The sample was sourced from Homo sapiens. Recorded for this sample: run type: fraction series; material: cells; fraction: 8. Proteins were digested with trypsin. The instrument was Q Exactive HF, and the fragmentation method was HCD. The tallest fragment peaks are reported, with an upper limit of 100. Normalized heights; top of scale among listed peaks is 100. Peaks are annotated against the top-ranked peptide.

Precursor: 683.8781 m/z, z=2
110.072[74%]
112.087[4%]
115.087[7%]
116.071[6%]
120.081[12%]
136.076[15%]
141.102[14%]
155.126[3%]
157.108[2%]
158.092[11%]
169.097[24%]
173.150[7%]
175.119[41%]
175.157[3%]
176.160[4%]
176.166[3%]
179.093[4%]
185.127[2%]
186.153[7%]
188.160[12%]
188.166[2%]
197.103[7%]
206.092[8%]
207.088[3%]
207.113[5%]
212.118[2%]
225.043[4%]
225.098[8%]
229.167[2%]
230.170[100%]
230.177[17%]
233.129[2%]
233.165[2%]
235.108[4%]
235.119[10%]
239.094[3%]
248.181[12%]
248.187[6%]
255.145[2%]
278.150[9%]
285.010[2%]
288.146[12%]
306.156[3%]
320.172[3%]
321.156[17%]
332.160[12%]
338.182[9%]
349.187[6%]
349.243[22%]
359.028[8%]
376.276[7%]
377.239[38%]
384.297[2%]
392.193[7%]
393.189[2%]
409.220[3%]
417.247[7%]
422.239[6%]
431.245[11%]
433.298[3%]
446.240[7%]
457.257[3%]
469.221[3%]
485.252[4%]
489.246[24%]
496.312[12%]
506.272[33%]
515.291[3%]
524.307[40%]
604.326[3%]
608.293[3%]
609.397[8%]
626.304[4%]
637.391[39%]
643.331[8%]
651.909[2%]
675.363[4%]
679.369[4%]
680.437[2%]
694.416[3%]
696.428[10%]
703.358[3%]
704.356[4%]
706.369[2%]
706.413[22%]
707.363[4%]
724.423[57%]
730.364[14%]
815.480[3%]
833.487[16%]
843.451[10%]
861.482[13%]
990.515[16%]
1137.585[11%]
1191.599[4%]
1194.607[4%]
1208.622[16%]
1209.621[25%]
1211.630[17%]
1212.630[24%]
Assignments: 175.119 y1 | 338.182 y2 | 409.220 y3 | 506.272 y4 | 643.331 y5 | 730.364 y6 | 843.451 y7 | 990.515 y8 | 377.239 b1 | 524.307 b2 | 637.391 b3 | 724.423 b4 | 861.482 b5 | 431.245 b5^2+ | 515.291 b7^2+ | 157.108 y1-H2O | 158.092 y1-NH3 | 320.172 y2-H2O | 321.156 y2-NH3 | 392.193 y3-NH3 | 489.246 y4-NH3 | 626.304 y5-NH3 | 706.413 b4-H2O | 422.239 b5-H2O^2+ | 349.243 a1 | 496.312 a2 | 609.397 a3 | 696.428 a4 | 833.487 a5 | 675.363 precursor-NH3^2+ | 141.102 internal-PA-CO | 169.097 internal-PA | 197.103 internal-SH-CO | 207.088 internal-SH-H2O | 207.113 internal-AY-CO | 225.098 internal-SH | 235.108 internal-AY | 235.119 internal-HP | 306.156 internal-HPA | 332.160 internal-PAY | 393.189 internal-SHPA | 469.221 internal-HPAY | 485.252 internal-FLSH | 110.072 imm(H) | 112.087 imm(R-NH3) | 120.081 imm(F) | 136.076 imm(Y) | 230.170 tag ion
Interpretation: (tmt)-FFLSHPAYR [almost certain]
Modifications: a TMT 6/10/11-plex tag on the N-terminus
Precursor error: +1.5 ppm
Share of listed intensity explained: 71%
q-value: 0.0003
Stretches of unproven order: none